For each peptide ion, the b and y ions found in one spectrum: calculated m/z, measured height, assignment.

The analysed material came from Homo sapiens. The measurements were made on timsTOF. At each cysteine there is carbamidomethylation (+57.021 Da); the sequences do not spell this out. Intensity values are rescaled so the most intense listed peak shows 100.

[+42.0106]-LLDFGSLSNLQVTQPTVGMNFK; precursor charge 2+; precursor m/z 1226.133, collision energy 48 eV
* 408.224 -> 62.4 <y3>
* 531.281 -> 61.5 <b4>
* 539.265 -> 41.9 <y4>
* 588.303 -> 85.4 <b5>
* 596.286 -> 84.6 <y5>
* 675.335 -> 76.9 <b6>
* 695.354 -> 53.9 <y6>
* 788.419 -> 100.0 <b7>
* 796.402 -> 81.2 <y7>
* 875.451 -> 70.1 <b8>
* 893.455 -> 69.2 <y8>
* 989.494 -> 51.3 <b9>
* 1021.514 -> 39.3 <y9>
* 1102.578 -> 83.7 <b10>
* 1122.561 -> 39.3 <y10>
* 1221.630 -> 54.7 <y11>
* 1230.636 -> 70.9 <b11>
* 1329.705 -> 31.6 <b12>
* 1349.688 -> 48.7 <y12>
* 1430.753 -> 30.8 <b13>
* 1663.847 -> 33.3 <y15>

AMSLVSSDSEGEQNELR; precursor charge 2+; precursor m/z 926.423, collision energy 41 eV
* 288.203 -> 52.4 <y2>
* 403.201 -> 40.8 <b4>
* 502.269 -> 37.8 <b5>
* 531.289 -> 65.2 <y4>
* 589.301 -> 22.6 <b6>
* 659.347 -> 71.3 <y5>
* 676.333 -> 44.5 <b7>
* 788.390 -> 35.4 <y6>
* 845.411 -> 28.7 <y7>
* 974.454 -> 46.9 <y8>
* 1007.435 -> 26.2 <b10>
* 1061.486 -> 29.3 <y9>
* 1176.513 -> 36.0 <y10>
* 1263.545 -> 28.1 <y11>
* 1350.577 -> 100.0 <y12>
* 1677.727 -> 27.4 <b16>

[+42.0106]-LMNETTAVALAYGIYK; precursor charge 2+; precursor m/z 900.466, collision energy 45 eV
* 287.142 -> 27.8 <b2>
* 310.176 -> 47.3 <y2>
* 401.185 -> 31.2 <b3>
* 480.282 -> 45.8 <y4>
* 530.228 -> 100.0 <b4>
* 631.276 -> 18.5 <b5>
* 643.345 -> 38.0 <y5>
* 714.382 -> 48.3 <y6>
* 732.323 -> 36.6 <b6>
* 803.360 -> 33.7 <b7>
* 827.466 -> 73.7 <y7>
* 898.503 -> 75.6 <y8>
* 902.429 -> 40.0 <b8>
* 973.466 -> 23.9 <b9>
* 997.572 -> 36.1 <y9>
* 1068.609 -> 35.6 <y10>
* 1086.550 -> 15.1 <b10>
* 1169.656 -> 62.0 <y11>
* 1270.704 -> 18.1 <y12>
* 1399.747 -> 24.9 <y13>
* 1513.790 -> 52.7 <y14>

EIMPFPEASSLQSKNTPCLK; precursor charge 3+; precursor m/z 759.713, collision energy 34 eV
* 374.174 -> 49.0 <b3>
* 618.296 -> 30.2 <b5>
* 618.328 -> 30.8 <y5>
* 638.340 -> 82.4 <y11 2+>
* 773.385 -> 100.0 <b14 2+>
* 830.406 -> 39.6 <b15 2+>
* 830.422 -> 50.3 <y15 2+>
* 903.956 -> 43.4 <y16 2+>
* 952.483 -> 28.9 <y17 2+>
* 1009.471 -> 43.4 <b18 2+>
* 1018.003 -> 62.3 <y18 2+>
* 1089.492 -> 39.0 <b10>

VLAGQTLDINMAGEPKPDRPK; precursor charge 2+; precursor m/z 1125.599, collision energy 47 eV
* 612.346 -> 65.7 <y5>
* 837.494 -> 44.8 <y7>
* 911.520 -> 74.6 <b9>
* 1023.558 -> 100.0 <y9>
* 1094.595 -> 46.3 <y10>
* 1413.704 -> 82.1 <b14>

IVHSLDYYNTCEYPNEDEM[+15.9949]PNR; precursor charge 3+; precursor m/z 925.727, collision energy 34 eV
* 386.215 -> 21.4 <y3>
* 533.250 -> 18.8 <y4>
* 553.269 -> 56.3 <b9 2+>
* 559.233 -> 100.0 <y9 2+>
* 640.764 -> 44.5 <y10 2+>
* 683.808 -> 30.6 <b11 2+>
* 748.330 -> 25.3 <b12 2+>
* 777.320 -> 23.6 <y6>
* 785.301 -> 60.7 <y12 2+>
* 828.425 -> 34.9 <b7>
* 829.861 -> 28.4 <b13 2+>
* 835.825 -> 36.7 <y13 2+>
* 906.362 -> 23.1 <y7>
* 991.488 -> 13.1 <b8>
* 999.931 -> 27.1 <b16 2+>
* 1020.405 -> 20.1 <y8>
* 1055.910 -> 83.4 <y16 2+>
* 1105.531 -> 39.7 <b9>
* 1117.458 -> 53.3 <y9>
* 1121.965 -> 24.5 <b18 2+>
* 1195.483 -> 48.0 <b19 2+>
* 1206.579 -> 36.3 <b10>
* 1280.521 -> 37.5 <y10>
* 1409.564 -> 14.4 <y11>
* 1495.652 -> 16.6 <b12>
* 1658.716 -> 17.5 <b13>